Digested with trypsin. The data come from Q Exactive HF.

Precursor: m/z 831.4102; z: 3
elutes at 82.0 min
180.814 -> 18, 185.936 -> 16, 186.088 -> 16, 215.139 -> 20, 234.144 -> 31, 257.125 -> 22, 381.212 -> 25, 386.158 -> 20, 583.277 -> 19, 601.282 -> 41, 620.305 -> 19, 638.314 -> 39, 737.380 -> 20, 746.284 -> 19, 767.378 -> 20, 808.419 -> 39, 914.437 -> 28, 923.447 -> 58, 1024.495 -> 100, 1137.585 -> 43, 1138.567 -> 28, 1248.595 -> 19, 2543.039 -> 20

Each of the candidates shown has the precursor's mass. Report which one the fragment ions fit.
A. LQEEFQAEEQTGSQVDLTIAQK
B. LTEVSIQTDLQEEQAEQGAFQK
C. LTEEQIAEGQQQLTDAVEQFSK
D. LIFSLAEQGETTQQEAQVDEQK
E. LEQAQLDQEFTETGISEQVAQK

C

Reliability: 0.99
Annotated peaks: y9 (1024.495) | y8 (923.447) | y10 (1137.585) | b5 (601.282) | y7 (808.419) | y5 (638.314) | y2 (234.144) | b8 (914.437) | y3 (381.212) | QQ internal (257.125) | y6 (737.380) | b2 (215.139) | y5-H2O (620.305) | b5-H2O (583.277) | y11-NH3 (1248.595) | GQ internal (186.088)